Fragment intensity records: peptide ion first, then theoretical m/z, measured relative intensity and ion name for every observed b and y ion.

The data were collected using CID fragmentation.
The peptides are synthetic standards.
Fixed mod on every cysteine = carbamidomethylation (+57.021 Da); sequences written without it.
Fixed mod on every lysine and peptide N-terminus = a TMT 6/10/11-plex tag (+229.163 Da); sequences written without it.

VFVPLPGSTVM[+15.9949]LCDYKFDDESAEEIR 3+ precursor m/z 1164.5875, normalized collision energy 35
<pre>
Mz 329.239 Int 38 "b1"
Mz 417.246 Int 38 "y3"
Mz 476.307 Int 384 "b2"
Mz 546.288 Int 38 "y4"
Mz 575.375 Int 653 "b3"
Mz 672.428 Int 77 "b4"
Mz 704.357 Int 154 "y6"
Mz 784.394 Int 77 "y11^2"
Mz 785.512 Int 307 "b5"
Mz 833.400 Int 577 "y7"
Mz 865.925 Int 922 "y12^2"
Mz 923.439 Int 77 "y13^2"
Mz 939.586 Int 38 "b7"
Mz 948.427 Int 538 "y8"
Mz 1003.454 Int 77 "y14^2"
Mz 1026.619 Int 38 "b8"
Mz 1059.996 Int 77 "y15^2"
Mz 1063.454 Int 77 "y9"
Mz 1127.666 Int 77 "b9"
Mz 1133.514 Int 154 "y16^2"
Mz 1141.620 Int 115 "b16^2"
Mz 1183.048 Int 38 "y17^2"
Mz 1210.522 Int 115 "y10"
Mz 1226.735 Int 77 "b10"
Mz 1272.668 Int 269 "b18^2"
Mz 1305.599 Int 38 "y20^2"
Mz 1330.181 Int 384 "b19^2"
Mz 1354.125 Int 384 "y21^2"
Mz 1394.703 Int 115 "b20^2"
Mz 1410.667 Int 77 "y22^2"
Mz 1459.193 Int 999 "y23^2"
Mz 1508.728 Int 154 "y24^2"
Mz 1582.262 Int 115 "y25^2"
Mz 1602.780 Int 115 "b24^2"
Mz 1730.844 Int 115 "y12"
Mz 1761.912 Int 77 "b14"
</pre>

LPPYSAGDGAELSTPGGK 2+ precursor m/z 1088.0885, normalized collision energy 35
<pre>
Mz 343.254 Int 60 "b1"
Mz 376.276 Int 40 "y1"
Mz 433.297 Int 10 "y2"
Mz 490.319 Int 10 "y3"
Mz 587.371 Int 210 "y4"
Mz 688.419 Int 120 "y5"
Mz 700.423 Int 20 "b4"
Mz 775.451 Int 60 "y6"
Mz 787.455 Int 10 "b5"
Mz 858.492 Int 40 "b6"
Mz 868.439 Int 20 "y16^2"
Mz 888.535 Int 50 "y7"
Mz 915.514 Int 40 "b7"
Mz 916.965 Int 999 "y17^2"
Mz 1017.578 Int 30 "y8"
Mz 1030.541 Int 200 "b8"
Mz 1145.636 Int 230 "y10"
Mz 1260.663 Int 10 "y11"
Mz 1287.642 Int 30 "b11"
Mz 1317.685 Int 30 "y12"
Mz 1388.722 Int 30 "y13"
Mz 1400.726 Int 20 "b12"
Mz 1475.754 Int 40 "y14"
Mz 1487.758 Int 30 "b13"
Mz 1588.806 Int 40 "b14"
Mz 1735.870 Int 10 "y16"
Mz 1799.901 Int 10 "b17"
Mz 1832.923 Int 150 "y17"
</pre>

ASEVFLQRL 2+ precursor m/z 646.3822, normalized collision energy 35
<pre>
Mz 288.203 Int 30 "y2"
Mz 301.207 Int 110 "b1"
Mz 388.239 Int 90 "b2"
Mz 416.262 Int 90 "y3"
Mz 496.282 Int 30 "y8^2"
Mz 517.282 Int 440 "b3"
Mz 529.346 Int 80 "y4"
Mz 580.835 Int 999 "b8^2"
Mz 616.350 Int 460 "b4"
Mz 676.414 Int 130 "y5"
Mz 763.419 Int 589 "b5"
Mz 775.482 Int 320 "y6"
Mz 876.503 Int 330 "b6"
Mz 904.525 Int 60 "y7"
Mz 991.557 Int 260 "y8"
Mz 1004.561 Int 190 "b7"
</pre>

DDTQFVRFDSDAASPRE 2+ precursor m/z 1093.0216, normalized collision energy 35
<pre>
Mz 345.197 Int 40 "b1"
Mz 401.214 Int 80 "y3"
Mz 460.224 Int 80 "b2"
Mz 547.741 Int 759 "y10^2"
Mz 630.321 Int 999 "y6"
Mz 689.330 Int 40 "b4"
Mz 745.348 Int 280 "y7"
Mz 778.365 Int 80 "b11^2"
Mz 813.883 Int 80 "b12^2"
Mz 832.380 Int 719 "y8"
Mz 836.399 Int 80 "b5"
Mz 863.413 Int 999 "y15^2"
Mz 920.927 Int 999 "y16^2"
Mz 935.467 Int 80 "b6"
Mz 947.406 Int 80 "y9"
Mz 1019.495 Int 480 "b16^2"
Mz 1353.664 Int 679 "b9"
Mz 1555.723 Int 559 "b11"
Mz 1725.819 Int 40 "y15"
</pre>

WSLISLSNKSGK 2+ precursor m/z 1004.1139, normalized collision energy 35
<pre>
Mz 376.276 Int 80 "y1"
Mz 416.250 Int 180 "b1"
Mz 433.297 Int 90 "y2"
Mz 503.282 Int 260 "b2"
Mz 520.329 Int 150 "y3"
Mz 539.835 Int 30 "y6^2"
Mz 596.377 Int 30 "y7^2"
Mz 616.366 Int 470 "b3"
Mz 639.893 Int 100 "y8^2"
Mz 696.435 Int 60 "y9^2"
Mz 729.450 Int 569 "b4"
Mz 744.453 Int 60 "b9^2"
Mz 752.977 Int 60 "y10^2"
Mz 787.969 Int 60 "b10^2"
Mz 796.493 Int 250 "y11^2"
Mz 816.482 Int 360 "b5"
Mz 877.587 Int 150 "y4"
Mz 929.566 Int 140 "b6"
Mz 991.630 Int 130 "y5"
Mz 1016.598 Int 90 "b7"
Mz 1078.662 Int 579 "y6"
Mz 1130.641 Int 50 "b8"
Mz 1191.746 Int 300 "y7"
Mz 1278.778 Int 999 "y8"
Mz 1391.862 Int 380 "y9"
Mz 1487.899 Int 150 "b9"
Mz 1504.946 Int 150 "y10"
Mz 1574.931 Int 110 "b10"
Mz 1591.978 Int 310 "y11"
Mz 1631.952 Int 80 "b11"
</pre>